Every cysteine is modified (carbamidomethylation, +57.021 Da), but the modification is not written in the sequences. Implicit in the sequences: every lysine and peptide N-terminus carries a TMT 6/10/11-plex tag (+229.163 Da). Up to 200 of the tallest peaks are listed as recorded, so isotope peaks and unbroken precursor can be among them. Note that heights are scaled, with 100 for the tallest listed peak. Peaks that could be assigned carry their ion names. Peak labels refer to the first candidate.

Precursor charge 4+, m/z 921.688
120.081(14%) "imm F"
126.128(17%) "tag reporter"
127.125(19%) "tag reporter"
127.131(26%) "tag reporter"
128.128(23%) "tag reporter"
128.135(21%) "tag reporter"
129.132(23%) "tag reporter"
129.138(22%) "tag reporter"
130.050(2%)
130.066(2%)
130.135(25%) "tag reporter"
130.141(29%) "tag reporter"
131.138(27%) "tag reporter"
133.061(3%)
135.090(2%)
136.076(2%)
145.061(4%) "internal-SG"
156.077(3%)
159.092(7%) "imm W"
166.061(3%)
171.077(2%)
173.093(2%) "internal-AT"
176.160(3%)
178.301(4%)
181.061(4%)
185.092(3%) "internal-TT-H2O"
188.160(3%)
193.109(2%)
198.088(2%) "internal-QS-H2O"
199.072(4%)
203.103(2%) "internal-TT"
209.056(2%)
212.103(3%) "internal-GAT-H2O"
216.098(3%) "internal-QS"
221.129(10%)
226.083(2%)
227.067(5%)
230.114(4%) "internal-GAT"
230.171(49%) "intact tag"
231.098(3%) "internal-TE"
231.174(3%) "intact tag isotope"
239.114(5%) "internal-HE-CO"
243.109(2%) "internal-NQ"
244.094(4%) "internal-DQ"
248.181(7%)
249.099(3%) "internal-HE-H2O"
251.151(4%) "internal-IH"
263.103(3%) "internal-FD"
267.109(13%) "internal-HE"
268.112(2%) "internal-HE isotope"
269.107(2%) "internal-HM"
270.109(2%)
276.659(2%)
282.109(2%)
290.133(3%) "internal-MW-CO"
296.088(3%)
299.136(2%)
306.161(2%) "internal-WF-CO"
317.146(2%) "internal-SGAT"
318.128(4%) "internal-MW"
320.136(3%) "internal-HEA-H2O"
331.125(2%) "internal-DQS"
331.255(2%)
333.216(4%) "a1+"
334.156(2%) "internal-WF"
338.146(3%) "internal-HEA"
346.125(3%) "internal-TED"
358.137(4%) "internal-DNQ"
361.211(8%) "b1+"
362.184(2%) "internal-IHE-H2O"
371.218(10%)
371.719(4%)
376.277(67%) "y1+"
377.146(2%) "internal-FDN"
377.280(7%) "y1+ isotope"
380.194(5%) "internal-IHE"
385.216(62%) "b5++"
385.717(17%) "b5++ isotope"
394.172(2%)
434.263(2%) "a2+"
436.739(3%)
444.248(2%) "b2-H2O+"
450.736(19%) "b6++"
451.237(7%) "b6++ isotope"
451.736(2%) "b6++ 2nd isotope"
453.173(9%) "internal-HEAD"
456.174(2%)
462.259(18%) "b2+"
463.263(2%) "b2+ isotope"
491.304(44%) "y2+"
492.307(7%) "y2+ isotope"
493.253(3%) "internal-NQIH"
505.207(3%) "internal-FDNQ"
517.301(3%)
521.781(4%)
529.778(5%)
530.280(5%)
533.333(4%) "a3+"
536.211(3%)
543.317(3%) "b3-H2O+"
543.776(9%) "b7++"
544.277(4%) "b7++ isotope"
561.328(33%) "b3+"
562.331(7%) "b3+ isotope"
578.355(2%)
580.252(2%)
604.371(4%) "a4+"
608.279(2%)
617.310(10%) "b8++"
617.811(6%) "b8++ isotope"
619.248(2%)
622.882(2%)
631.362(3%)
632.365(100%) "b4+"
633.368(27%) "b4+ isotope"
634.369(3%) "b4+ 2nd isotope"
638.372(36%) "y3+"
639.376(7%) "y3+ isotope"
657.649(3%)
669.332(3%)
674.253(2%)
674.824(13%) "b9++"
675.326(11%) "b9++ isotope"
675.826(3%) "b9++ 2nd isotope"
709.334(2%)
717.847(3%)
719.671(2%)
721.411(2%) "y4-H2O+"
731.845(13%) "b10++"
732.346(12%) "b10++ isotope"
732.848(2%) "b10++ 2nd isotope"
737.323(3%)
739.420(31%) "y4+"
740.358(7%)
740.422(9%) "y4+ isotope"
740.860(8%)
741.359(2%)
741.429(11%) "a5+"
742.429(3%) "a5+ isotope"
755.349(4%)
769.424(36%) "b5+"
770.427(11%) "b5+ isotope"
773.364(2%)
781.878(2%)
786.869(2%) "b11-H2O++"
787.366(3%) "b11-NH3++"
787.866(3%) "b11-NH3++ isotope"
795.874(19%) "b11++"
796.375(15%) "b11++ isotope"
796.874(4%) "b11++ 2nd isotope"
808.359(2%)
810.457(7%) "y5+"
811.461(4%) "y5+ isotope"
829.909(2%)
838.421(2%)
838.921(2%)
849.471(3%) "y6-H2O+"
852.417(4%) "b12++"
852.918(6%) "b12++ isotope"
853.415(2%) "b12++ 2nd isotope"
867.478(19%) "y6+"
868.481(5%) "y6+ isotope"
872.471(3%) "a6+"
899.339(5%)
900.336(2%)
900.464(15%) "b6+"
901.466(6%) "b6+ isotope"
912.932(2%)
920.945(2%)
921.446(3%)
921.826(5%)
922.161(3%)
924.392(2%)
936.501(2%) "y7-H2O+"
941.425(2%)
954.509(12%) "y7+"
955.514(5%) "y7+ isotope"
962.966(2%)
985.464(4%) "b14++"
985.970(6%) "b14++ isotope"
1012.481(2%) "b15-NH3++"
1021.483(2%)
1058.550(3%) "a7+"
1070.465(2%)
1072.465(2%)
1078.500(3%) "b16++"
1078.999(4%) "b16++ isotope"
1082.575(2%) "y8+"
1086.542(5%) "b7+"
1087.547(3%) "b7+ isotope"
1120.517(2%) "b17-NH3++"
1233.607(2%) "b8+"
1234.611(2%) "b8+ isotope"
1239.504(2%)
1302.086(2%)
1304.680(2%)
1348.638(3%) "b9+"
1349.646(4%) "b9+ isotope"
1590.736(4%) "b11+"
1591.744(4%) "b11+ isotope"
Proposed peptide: MTVAHMWFDNQIHEADTTEDQSGATFDK 99%
Elemental formula: C154[13C]8H241N39[15N]2O53S2 | From protein: Sodium/potassium-transporting ATPase subunit alpha-2 (Atp1a2, Q6PIE5) | Organism: Mus musculus | Measured neutral mass: 3682.723 Da | Order not shown by the fragments: H13-E14, A15-D16, T17-D20

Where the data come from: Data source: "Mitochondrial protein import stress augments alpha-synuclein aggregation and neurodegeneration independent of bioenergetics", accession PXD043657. The sample originates from Mus musculus. Sample details: material: spinal cord, Triton X-100 insoluble fraction; extract: 0.5% Triton X-100 insoluble fraction. Digestion enzyme: trypsin. Analysis was carried out on Orbitrap Fusion Lumos.